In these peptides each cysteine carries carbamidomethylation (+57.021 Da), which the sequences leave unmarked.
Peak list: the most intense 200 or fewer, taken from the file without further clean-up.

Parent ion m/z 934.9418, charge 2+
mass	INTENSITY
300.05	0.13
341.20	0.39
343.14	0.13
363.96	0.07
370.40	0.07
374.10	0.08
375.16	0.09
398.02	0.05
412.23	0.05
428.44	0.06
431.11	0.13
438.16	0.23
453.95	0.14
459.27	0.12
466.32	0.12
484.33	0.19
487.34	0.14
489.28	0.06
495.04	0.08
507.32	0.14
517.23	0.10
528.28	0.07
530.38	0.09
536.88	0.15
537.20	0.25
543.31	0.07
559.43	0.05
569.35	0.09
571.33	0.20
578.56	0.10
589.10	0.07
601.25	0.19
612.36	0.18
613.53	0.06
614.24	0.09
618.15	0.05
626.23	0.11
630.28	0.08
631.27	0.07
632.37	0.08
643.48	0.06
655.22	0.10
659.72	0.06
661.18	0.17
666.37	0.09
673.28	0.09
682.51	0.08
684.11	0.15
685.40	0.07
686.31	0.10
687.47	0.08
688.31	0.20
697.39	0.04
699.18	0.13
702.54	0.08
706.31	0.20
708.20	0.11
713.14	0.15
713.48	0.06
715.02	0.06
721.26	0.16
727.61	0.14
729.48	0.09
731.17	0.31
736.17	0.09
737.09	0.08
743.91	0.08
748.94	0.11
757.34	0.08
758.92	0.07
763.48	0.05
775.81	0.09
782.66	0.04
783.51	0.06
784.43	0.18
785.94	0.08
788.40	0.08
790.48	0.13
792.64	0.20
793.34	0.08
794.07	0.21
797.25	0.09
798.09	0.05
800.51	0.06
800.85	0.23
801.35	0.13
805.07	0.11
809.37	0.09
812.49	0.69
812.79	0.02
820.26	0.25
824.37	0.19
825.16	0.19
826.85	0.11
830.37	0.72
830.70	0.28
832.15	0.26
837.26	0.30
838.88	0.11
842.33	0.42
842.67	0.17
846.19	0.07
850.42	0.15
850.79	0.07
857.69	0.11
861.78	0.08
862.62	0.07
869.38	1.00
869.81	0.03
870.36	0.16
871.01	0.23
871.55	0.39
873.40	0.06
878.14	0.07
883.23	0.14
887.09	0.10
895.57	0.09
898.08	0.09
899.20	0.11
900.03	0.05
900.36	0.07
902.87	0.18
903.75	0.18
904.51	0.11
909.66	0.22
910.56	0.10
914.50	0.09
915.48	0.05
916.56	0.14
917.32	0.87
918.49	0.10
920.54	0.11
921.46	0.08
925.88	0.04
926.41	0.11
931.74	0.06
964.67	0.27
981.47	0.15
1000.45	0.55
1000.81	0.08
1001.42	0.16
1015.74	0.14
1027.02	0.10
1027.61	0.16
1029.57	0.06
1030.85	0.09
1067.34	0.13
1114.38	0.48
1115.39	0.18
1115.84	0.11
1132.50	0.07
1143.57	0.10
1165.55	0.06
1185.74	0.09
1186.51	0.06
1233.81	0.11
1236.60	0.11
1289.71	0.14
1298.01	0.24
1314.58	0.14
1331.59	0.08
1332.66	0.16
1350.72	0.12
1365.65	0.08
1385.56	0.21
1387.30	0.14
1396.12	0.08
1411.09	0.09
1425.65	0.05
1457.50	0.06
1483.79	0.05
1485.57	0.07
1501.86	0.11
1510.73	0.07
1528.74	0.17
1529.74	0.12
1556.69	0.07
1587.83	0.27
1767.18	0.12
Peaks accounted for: 341.20 (y3), 412.23 (y4), 484.33 (b5), 537.20 (b6-H2O), 685.40 (y7), 824.37 (b9-H2O), 842.33 (b9), 869.38 (y9), 925.88 (p-H2O²⁺), 1000.45 (b11), 1114.38 (y12), 1115.39 (y12+i), 1314.58 (y14), 1385.56 (y15), 1457.50 (b16), 1510.73 (b17-H2O)
Top hit: APLSDAEASSAPSDSAAPPK (confidence 99%)
Chemical formula: C78H125N21O32
Monoisotopic mass: 1867.8800 Da
Precursor mass error: -5.8 ppm
Cleavages seen: 8 of 19
Source protein: Sugar phosphate transporter domain-containing protein (AB1Y20_010369, A0AB34IRB6)
Protein positions: 17-36
Neutral mass: 1867.869 Da

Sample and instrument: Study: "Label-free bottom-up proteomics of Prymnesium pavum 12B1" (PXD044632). Source species: Prymnesium parvum. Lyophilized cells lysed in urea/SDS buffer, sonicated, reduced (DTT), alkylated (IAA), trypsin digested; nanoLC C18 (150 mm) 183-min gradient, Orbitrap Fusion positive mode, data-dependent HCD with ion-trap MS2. Recorded for this sample: strain: 12B1; material: lyophilized cell pellet; extract: tryptic peptides (urea/SDS lysate). Digestion: trypsin. Run on Orbitrap Fusion, fragmented with CID. Fragment m/z values are accurate only to about 0.5.